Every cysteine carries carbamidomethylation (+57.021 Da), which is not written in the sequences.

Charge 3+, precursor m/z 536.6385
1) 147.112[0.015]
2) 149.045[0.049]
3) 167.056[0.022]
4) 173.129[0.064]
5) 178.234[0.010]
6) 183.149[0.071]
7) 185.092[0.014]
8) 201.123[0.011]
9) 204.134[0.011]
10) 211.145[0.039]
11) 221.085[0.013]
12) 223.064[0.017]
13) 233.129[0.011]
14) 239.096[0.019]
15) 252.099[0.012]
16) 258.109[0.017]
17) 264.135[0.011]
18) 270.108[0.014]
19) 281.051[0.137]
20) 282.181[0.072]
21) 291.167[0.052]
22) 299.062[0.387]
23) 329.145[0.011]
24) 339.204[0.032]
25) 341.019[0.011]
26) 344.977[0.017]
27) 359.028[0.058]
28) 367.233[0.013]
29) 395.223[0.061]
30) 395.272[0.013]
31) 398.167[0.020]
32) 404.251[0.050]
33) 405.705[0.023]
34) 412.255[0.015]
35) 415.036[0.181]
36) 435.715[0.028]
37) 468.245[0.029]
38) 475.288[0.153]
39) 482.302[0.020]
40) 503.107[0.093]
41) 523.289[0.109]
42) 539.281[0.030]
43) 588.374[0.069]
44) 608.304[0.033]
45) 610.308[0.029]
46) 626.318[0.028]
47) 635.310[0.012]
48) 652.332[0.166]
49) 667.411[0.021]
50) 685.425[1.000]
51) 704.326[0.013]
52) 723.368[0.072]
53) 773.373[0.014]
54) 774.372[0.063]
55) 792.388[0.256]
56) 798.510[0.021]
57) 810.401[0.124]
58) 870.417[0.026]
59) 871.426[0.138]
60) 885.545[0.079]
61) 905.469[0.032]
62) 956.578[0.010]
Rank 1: PSPIQEASIPIALSGK (99%)
Elemental formula: C72H122N18O23
Theoretical neutral mass: 1606.8930 Da
Precursor error: +0.4 ppm
Explained intensity: 63%
Cleavages seen: 12 of 15
Precursor neutral mass: 1606.894 Da
Peak annotations: [(147.112, "y1"), (173.129, "int. SI-CO"), (183.149, "int. PI-CO"), (185.092, "b2"), (201.123, "int. SI"), (204.134, "y2"), (211.145, "int. PI"), (258.109, "int. QE"), (264.135, "b3-H2O"), (282.181, "int. PIA"), (291.167, "y3"), (329.145, "int. QEA"), (339.204, "int. PIQ"), (404.251, "y4"), (468.245, "int. PIQE"), (475.288, "y5"), (523.289, "b5"), (539.281, "int. PIQEA"), (588.374, "y6"), (626.318, "int. PIQEAS"), (635.310, "b6-NH3"), (652.332, "b6"), (667.411, "y7-H2O"), (685.425, "y7"), (723.368, "b7"), (792.388, "b8-H2O"), (798.510, "y8"), (810.401, "b8"), (885.545, "y9"), (905.469, "b9-H2O"), (956.578, "y10")]

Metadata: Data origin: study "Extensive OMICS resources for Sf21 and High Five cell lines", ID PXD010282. Species in the dataset: Spodoptera frugiperda and Trichoplusia ni. Experimental condition: strain: High Five; material: cells; extract: tryptic peptides, high pH reversed-phase prefractionated; method: MaxQuant Andromeda peak list, HCD FTMS. The protease used was trypsin. Peaks come from MaxQuant's processed lists, in which most multiply charged fragments are given as 1+.